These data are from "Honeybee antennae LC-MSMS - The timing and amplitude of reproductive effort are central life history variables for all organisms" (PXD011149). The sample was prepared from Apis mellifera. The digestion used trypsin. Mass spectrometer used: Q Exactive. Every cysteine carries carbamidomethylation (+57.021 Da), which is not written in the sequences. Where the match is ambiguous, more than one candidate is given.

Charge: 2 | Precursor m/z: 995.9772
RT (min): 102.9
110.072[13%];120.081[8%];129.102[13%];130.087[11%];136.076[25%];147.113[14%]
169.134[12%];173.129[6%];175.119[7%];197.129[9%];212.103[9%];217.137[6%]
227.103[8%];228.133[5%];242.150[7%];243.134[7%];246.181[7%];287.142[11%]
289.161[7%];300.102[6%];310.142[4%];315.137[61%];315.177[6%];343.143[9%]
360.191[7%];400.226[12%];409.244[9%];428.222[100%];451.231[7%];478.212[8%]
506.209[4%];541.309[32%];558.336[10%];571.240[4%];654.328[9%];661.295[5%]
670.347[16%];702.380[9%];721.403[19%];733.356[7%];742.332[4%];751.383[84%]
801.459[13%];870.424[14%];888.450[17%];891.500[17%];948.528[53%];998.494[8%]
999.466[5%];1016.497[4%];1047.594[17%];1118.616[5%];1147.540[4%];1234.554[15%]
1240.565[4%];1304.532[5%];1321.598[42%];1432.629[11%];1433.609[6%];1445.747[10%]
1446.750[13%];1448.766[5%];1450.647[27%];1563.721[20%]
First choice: no reliable match
Precursor neutral mass: 1989.940 Da